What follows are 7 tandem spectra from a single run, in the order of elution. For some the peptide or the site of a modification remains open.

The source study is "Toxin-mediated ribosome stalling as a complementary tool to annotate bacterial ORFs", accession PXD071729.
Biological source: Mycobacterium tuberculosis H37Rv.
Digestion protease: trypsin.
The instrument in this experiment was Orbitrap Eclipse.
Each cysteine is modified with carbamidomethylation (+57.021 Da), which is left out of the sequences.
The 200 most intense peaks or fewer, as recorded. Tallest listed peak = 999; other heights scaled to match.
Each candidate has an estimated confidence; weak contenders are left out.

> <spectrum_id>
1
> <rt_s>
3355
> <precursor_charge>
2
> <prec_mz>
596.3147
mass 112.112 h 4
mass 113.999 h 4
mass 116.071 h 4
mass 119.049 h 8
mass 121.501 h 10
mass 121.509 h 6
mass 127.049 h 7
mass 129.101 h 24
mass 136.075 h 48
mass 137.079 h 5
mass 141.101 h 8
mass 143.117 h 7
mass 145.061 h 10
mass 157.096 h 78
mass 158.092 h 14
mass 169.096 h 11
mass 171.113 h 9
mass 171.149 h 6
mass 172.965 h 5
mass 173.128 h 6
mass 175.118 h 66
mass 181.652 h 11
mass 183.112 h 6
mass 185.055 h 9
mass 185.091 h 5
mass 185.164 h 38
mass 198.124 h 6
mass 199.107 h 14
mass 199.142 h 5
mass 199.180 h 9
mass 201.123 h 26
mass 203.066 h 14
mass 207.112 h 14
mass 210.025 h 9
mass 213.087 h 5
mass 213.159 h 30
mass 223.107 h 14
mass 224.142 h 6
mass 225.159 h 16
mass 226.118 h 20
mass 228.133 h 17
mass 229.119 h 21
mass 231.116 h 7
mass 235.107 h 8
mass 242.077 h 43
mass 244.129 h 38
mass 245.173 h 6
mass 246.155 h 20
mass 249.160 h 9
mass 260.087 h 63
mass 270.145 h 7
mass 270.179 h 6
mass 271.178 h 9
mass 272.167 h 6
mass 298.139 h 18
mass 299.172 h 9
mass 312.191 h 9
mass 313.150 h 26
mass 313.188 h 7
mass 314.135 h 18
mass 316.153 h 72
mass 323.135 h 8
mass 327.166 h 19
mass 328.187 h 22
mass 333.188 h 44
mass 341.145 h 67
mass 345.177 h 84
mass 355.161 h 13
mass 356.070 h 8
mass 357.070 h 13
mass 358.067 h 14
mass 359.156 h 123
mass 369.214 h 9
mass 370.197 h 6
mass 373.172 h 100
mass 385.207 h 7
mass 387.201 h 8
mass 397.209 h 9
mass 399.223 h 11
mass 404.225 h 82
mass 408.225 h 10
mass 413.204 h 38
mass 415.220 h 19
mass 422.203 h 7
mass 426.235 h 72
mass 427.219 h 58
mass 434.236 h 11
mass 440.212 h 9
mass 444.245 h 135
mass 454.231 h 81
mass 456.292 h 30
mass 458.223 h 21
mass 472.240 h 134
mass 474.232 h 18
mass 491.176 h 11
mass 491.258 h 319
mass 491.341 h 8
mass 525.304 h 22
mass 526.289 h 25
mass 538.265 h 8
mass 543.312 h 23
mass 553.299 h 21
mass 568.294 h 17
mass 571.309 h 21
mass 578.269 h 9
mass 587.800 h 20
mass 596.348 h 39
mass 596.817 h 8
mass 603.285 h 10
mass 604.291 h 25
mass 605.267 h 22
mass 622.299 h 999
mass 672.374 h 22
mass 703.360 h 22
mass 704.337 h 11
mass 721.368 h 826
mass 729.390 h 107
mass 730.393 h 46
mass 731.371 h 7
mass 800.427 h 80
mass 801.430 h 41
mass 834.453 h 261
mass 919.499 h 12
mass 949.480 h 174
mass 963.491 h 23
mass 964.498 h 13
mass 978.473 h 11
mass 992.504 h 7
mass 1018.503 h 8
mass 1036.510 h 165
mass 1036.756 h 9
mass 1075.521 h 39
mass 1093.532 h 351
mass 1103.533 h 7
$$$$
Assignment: GGLYAGSEPIAR with an M+1 precursor - likely, 80%
Peak annotations:
mz,ion
729.390,y7
800.427,y8
175.118,y1
136.075,Y immonium
730.393,y7 13C
801.430,y8 13C
456.292,y4
963.491,y9
672.374,y6
246.155,y2
228.133,b3
158.092,y1-NH3
964.498,y9 13C
137.079,Y immonium 13C

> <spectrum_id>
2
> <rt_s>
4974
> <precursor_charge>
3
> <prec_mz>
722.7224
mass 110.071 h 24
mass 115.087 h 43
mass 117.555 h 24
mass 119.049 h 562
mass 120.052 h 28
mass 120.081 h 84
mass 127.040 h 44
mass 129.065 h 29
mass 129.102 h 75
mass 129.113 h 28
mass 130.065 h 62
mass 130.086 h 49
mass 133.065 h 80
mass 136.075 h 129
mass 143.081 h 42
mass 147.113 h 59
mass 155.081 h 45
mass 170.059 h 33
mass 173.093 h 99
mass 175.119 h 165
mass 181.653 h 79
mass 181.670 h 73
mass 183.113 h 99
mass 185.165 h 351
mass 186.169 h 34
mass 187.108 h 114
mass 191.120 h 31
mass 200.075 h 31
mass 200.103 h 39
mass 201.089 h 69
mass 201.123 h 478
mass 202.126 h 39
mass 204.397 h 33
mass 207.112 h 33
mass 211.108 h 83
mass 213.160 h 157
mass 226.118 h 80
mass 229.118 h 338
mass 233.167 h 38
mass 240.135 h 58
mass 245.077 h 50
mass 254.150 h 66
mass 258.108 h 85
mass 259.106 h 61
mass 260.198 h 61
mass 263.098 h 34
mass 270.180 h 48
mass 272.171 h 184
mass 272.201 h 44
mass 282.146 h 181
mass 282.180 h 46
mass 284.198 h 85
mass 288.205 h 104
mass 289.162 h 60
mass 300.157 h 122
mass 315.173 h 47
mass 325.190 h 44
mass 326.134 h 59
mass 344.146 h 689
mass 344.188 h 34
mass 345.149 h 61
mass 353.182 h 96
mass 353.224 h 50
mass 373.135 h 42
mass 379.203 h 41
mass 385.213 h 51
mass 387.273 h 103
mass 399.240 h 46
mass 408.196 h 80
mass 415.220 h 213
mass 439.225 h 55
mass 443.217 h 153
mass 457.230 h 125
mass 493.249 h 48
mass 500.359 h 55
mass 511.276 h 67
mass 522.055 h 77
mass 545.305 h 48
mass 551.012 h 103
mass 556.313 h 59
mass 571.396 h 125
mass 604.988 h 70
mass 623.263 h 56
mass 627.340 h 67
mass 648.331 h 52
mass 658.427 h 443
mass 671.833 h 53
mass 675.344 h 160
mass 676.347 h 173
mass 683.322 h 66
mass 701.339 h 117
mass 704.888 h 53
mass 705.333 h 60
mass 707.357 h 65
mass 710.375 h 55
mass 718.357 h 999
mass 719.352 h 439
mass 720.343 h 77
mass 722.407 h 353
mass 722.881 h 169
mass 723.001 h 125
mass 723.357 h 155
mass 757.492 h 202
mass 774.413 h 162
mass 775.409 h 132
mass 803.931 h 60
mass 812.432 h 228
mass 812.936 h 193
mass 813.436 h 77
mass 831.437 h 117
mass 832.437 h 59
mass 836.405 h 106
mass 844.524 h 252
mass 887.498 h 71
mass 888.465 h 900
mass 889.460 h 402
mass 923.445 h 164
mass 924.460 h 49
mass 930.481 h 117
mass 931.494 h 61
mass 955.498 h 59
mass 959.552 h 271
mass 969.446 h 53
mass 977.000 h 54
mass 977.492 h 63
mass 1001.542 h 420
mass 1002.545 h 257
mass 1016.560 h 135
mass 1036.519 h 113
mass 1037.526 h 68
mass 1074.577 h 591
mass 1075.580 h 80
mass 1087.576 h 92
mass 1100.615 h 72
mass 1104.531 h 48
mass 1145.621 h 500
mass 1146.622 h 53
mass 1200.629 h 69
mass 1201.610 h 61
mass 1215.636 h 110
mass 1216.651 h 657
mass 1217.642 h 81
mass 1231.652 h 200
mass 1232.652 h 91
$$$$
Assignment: VISNGAPLAAANGVHTFATTPR with an M+1 precursor - likely, 80%
Peak annotations:
mz,ion
888.465,b19-NH3^2+
185.165,a2
812.432,y16^2+
812.936,y16^2+ 13C
272.171,y2
676.347,y6-NH3 13C
175.119,y1
675.344,y6-NH3
213.160,b2
457.230,y8-NH3^2+
930.481,y8
120.081,F immonium
813.436,y16^2+ 13C2
707.357,y14^2+
977.000,y20^2+
545.305,y5
282.180,b3-H2O
272.201,a3
186.169,a2 13C
129.113,R immonium
110.071,H immonium

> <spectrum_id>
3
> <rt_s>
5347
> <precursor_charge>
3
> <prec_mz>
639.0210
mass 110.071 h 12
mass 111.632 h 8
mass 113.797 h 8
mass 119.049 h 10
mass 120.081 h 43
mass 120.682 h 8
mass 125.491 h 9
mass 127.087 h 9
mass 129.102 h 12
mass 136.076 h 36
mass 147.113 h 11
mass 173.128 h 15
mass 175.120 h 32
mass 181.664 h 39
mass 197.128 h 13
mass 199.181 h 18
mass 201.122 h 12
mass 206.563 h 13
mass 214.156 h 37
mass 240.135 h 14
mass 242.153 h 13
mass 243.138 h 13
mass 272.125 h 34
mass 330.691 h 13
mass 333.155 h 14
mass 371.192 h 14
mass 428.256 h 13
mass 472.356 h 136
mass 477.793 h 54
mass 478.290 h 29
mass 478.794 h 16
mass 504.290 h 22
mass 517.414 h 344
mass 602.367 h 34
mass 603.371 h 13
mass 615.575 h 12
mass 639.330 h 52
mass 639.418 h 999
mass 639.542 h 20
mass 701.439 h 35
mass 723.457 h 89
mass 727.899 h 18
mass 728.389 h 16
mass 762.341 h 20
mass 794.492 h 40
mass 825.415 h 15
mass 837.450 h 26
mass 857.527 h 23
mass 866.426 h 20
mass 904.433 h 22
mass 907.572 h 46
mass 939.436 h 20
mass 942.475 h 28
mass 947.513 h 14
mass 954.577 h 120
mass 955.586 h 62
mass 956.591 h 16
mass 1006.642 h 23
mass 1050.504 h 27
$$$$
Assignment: QIAFNSGLEPGVVAEKVR with an M+1 precursor - probable, 90%
Mods: none
Molecular formula: C85H140N24O26
Calculated mass: 1913.0371 Da
Peak annotations:
mz,ion
954.577,y9
955.586,y9 13C
477.793,y9^2+
120.081,F immonium
214.156,a2
701.439,y6
602.367,y5
175.120,y1
478.290,y9^2+ 13C
942.475,b9-H2O
857.527,y8
727.899,y14^2+
956.591,y9 13C2
478.794,y9^2+ 13C2
333.155,int(AFN)
603.371,y5 13C
428.256,int(VAEK)
242.153,b2

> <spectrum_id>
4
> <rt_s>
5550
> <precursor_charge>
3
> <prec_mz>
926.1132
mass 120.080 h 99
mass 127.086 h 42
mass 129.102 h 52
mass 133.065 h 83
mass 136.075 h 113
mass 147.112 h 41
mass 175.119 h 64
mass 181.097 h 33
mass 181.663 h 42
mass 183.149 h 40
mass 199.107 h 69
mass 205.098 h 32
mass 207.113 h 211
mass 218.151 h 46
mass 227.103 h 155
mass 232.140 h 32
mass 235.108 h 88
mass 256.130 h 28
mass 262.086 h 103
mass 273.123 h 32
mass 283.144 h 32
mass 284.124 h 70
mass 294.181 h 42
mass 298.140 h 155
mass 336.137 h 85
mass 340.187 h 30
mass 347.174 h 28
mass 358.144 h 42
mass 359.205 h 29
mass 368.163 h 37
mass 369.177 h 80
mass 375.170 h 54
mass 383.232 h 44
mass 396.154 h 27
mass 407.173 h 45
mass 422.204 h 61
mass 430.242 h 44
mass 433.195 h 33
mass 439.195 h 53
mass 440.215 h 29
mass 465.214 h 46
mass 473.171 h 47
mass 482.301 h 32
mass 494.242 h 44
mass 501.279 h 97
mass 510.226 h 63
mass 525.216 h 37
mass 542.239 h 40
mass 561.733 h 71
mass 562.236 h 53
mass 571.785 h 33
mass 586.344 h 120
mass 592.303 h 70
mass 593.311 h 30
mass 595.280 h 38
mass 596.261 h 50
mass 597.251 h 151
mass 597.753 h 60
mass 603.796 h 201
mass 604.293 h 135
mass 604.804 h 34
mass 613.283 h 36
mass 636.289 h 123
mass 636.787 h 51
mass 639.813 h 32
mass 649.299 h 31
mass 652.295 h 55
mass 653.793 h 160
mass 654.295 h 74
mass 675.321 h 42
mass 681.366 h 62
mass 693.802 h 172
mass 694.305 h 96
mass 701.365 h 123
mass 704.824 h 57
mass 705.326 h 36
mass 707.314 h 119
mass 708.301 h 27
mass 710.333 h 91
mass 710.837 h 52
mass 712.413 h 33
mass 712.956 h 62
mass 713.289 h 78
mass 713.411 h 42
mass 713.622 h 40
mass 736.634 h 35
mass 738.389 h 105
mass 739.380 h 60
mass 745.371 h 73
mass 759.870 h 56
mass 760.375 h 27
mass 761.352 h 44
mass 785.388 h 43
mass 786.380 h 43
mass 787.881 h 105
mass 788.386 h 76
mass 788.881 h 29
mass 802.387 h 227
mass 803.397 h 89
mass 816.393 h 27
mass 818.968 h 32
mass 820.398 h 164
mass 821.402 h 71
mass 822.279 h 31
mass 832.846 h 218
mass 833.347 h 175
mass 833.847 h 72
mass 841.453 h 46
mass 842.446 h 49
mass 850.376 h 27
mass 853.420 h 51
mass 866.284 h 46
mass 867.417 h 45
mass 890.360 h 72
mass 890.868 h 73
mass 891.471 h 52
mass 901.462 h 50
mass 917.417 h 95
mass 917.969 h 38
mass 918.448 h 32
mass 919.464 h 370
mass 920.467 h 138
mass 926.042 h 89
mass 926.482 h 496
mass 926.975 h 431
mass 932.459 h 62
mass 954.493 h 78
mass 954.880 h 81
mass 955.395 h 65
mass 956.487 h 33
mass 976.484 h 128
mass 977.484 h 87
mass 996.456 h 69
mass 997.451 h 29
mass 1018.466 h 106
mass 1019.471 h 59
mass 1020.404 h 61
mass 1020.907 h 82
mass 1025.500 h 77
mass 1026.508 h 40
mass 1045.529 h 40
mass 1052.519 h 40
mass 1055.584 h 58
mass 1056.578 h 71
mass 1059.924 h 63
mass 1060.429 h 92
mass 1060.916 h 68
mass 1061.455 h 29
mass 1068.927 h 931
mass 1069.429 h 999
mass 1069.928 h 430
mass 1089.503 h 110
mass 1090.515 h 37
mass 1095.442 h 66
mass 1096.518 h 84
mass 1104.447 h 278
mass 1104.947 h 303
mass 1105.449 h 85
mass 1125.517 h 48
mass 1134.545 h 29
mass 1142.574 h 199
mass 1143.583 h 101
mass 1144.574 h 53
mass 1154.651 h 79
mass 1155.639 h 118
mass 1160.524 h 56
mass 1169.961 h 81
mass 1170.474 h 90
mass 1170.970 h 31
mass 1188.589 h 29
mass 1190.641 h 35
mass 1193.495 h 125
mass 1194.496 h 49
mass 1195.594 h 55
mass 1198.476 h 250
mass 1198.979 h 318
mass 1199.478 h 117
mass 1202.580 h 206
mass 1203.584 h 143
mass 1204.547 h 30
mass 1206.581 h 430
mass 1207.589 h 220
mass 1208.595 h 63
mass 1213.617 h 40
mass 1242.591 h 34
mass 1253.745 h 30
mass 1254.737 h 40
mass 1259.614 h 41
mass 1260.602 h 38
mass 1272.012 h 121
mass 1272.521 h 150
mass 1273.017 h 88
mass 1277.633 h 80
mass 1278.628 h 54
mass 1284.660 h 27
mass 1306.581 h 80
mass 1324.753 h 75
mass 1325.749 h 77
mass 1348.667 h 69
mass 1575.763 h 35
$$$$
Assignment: THGAGPADLVGPEPEAAPLEQM(+15.99)GLGW(+31.99)K - possible, 40%
Peak annotations:
mz,ion
1206.581,y10
919.464,b10
802.387,b9-H2O
1207.589,y10 13C
1202.580,b13
603.796,y10^2+
820.398,b9
298.140,int(PEA)
1203.584,b13 13C
920.467,b10 13C
604.293,y10^2+ 13C
976.484,b11
707.314,b8
787.881,y14^2+
803.397,b9-H2O 13C
977.484,b11 13C
1277.633,y11
369.177,int(PEAA)
788.386,y14^2+ 13C
821.402,b9 13C
592.303,y5
284.124,int(PAD)
1348.667,y12
996.456,y8
1208.595,y10 13C2
422.204,y3
1278.628,y11 13C
375.170,int(M(+15.99)GLG)
891.471,a10
129.102,y1-H2O
901.462,b10-H2O
867.417,y7
1259.614,y11-H2O
147.112,y1
1213.617,y11-CH4SO
1045.529,y9-CH4SO
1260.602,y11-NH3
595.280,y10-NH3^2+
340.187,int(PLE)
593.311,y5 13C
997.451,y8 13C
1188.589,y10-H2O
788.881,y14^2+ 13C2
347.174,y2-H2O
1284.660,y12-CH4SO
850.376,y7-NH3

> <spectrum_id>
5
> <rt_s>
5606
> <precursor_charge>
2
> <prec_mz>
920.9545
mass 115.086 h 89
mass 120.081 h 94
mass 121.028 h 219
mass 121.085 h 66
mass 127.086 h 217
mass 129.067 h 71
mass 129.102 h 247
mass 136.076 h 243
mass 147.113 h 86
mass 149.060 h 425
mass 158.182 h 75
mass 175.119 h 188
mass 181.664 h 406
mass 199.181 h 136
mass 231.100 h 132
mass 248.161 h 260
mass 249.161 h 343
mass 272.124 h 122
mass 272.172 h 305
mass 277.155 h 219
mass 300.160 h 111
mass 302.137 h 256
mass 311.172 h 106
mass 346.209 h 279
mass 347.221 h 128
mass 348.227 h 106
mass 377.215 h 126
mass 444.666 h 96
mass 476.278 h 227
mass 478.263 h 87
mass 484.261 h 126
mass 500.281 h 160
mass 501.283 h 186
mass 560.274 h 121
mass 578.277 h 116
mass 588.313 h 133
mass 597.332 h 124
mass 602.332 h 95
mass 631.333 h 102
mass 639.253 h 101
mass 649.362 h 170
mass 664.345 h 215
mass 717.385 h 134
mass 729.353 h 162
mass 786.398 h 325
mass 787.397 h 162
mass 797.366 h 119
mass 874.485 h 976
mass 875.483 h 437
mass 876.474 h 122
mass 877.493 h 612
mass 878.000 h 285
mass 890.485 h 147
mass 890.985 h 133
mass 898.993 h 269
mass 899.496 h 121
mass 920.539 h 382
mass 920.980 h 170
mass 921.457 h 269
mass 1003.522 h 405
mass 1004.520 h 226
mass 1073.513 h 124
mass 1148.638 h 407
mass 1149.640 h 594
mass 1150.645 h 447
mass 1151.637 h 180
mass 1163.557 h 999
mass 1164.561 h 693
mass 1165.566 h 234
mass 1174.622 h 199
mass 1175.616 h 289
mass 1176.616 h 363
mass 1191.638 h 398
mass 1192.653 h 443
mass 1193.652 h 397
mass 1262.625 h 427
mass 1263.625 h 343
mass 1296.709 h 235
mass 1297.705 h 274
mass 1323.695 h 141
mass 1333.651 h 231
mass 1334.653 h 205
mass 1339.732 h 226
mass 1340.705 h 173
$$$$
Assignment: YLTEAVCEPLGMVTTR with an M+1 precursor - confident, 99%
Mods: only the fixed ones
Molecular formula: C79H130N20O26S2
Calculated mass: 1838.8907 Da
Peak annotations:
mz,ion
1163.557,y10
874.485,y8
1164.561,y10 13C
875.483,y8 13C
1262.625,y11
1003.522,y9
1263.625,y11 13C
249.161,a2
302.137,int(TEA)
136.076,Y immonium
1165.566,y10 13C2
1333.651,y12
476.278,y4
1004.520,y9 13C
277.155,b2
664.345,y6
1334.653,y12 13C
175.119,y1
377.215,y3
560.274,b5-H2O
578.277,b5

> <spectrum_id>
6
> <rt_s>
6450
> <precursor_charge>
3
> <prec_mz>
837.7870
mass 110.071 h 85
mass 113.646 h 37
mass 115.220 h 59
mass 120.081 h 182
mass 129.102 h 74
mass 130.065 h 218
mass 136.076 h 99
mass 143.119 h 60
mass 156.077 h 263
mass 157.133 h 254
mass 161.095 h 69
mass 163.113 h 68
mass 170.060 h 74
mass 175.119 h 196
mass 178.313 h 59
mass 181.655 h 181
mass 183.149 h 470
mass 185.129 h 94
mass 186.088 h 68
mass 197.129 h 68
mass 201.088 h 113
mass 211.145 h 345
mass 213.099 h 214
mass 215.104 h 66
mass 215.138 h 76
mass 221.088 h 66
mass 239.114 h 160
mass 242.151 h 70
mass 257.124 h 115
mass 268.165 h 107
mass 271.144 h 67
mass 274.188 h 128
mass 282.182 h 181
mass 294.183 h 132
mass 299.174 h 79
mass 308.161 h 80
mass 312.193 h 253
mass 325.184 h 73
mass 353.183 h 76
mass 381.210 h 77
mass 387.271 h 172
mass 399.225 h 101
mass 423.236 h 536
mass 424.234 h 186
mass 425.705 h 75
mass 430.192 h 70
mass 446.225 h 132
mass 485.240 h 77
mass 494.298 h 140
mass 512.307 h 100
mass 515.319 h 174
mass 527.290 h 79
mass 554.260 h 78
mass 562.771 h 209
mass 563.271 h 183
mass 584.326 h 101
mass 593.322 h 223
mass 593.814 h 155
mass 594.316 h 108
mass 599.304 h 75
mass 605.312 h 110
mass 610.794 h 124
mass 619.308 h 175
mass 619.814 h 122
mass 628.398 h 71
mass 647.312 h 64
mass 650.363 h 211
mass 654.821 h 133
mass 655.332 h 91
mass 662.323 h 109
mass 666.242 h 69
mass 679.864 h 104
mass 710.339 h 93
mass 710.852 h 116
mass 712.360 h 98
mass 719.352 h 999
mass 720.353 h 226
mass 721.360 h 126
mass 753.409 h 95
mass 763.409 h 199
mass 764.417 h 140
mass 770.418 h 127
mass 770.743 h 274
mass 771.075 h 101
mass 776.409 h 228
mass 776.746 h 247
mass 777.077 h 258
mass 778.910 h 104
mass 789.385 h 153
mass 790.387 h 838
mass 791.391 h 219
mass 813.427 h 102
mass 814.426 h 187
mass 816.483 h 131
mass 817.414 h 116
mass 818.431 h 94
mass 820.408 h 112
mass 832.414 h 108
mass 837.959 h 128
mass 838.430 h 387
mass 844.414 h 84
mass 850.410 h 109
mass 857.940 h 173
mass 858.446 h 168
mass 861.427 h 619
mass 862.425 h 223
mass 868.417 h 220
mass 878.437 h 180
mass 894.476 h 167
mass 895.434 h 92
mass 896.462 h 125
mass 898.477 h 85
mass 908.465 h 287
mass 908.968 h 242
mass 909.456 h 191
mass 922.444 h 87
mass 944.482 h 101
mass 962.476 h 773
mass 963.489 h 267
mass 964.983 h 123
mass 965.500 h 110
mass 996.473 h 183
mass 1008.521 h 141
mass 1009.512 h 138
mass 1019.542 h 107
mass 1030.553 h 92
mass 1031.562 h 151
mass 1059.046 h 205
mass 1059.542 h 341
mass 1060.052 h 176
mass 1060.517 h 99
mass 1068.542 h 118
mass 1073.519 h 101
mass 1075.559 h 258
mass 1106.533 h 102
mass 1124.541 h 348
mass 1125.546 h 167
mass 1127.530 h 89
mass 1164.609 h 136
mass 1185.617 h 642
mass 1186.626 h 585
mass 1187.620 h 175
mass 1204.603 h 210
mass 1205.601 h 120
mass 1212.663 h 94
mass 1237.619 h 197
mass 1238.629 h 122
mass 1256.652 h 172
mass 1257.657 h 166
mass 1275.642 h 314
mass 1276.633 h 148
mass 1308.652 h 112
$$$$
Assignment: ALPLTSLTSAAQTAPGHMLGGLPLGH - confident, 99%
Mods: none
Molecular formula: C111H183N31O33S
Calculated mass: 2510.3315 Da
Peak annotations:
mz,ion
1185.617,y12
1186.626,y12 13C
423.236,y4
1059.542,y22^2+ 13C
908.465,y19^2+
156.077,y1
777.077,y24^3+ 13C2
157.133,a2
312.193,int(PLT)
776.746,y24^3+ 13C
908.968,y19^2+ 13C
776.409,y24^3+
593.322,y12^2+
213.099,y2
650.363,y7
1059.046,y22^2+
814.426,y17^2+
282.182,b3
1060.052,y22^2+ 13C2
1187.620,y12 13C2
857.940,y18^2+
1256.652,y13
858.446,y18^2+ 13C
1257.657,y13 13C
1008.521,y21^2+
294.183,int(PLT-H2O)
268.165,int(GLP)
778.910,y16^2+
399.225,int(PLTS)
512.307,int(PLTSL)
185.129,b2
110.071,H immonium

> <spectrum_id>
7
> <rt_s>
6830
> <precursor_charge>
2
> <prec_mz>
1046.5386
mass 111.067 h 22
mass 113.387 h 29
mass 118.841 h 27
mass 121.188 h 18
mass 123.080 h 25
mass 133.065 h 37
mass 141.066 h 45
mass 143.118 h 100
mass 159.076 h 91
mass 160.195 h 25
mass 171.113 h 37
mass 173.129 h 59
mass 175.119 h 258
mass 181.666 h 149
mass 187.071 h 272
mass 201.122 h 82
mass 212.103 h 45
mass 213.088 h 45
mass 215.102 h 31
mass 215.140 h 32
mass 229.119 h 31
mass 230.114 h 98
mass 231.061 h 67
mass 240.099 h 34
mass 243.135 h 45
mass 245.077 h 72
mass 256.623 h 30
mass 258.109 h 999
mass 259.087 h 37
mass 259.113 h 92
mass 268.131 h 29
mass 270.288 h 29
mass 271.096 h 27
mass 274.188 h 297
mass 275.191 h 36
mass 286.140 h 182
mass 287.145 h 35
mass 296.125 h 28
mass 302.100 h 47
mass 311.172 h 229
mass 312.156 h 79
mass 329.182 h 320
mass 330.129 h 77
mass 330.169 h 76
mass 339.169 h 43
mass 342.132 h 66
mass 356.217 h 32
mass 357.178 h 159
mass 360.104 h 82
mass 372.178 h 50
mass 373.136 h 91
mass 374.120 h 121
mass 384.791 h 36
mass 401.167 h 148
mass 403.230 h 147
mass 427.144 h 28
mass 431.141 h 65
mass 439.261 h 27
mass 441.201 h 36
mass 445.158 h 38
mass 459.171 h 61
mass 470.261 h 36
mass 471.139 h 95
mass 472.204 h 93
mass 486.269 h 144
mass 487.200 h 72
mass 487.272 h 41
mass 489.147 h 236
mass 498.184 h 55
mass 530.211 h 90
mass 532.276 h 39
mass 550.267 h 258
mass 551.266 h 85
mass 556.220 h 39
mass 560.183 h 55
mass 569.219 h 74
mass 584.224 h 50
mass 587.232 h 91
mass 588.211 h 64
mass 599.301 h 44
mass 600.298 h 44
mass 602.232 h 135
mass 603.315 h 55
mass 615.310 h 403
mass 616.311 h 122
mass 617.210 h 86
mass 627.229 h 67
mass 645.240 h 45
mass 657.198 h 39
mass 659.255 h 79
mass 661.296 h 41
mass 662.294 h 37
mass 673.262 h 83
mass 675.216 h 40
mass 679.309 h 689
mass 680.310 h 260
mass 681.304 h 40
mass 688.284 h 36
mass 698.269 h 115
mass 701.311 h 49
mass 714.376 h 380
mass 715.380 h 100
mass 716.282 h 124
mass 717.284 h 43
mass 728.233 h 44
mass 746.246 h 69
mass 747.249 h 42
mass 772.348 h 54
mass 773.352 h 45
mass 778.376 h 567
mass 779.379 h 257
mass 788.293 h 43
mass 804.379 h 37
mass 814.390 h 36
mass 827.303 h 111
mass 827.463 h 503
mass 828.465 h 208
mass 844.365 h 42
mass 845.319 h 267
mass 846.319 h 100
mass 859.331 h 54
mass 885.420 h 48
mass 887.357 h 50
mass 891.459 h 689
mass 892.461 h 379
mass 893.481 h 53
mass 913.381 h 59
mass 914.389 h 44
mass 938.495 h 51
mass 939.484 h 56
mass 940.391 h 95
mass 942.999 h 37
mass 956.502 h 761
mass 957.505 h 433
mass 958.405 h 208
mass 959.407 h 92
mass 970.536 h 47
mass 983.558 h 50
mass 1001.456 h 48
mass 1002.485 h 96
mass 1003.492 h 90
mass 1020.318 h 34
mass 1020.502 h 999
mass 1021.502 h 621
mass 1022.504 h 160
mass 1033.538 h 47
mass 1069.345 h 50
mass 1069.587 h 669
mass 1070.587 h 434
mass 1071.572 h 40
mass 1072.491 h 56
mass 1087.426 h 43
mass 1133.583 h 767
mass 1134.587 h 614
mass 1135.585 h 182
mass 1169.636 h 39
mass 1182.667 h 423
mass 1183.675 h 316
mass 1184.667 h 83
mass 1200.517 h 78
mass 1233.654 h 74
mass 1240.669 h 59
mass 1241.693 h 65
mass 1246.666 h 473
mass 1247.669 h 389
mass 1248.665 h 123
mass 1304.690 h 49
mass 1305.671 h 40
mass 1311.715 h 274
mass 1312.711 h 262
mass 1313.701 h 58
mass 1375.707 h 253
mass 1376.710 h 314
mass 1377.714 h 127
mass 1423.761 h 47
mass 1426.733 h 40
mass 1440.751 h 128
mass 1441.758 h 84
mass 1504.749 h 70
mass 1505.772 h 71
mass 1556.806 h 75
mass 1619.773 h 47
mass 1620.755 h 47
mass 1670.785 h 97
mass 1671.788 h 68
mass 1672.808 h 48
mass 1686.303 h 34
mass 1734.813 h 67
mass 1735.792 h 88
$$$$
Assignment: TVEVTADAASIM(+15.99)AIVADIER with an M+1 precursor - possible, 55%
Peak annotations:
mz,ion
1376.710,y13 13C
175.119,y1
1375.707,y13
1377.714,y13 13C2
201.122,b2
312.156,b3-H2O
330.169,b3
1233.654,y11
173.129,a2
603.315,y5
1304.690,y12
1033.538,y9
532.276,y4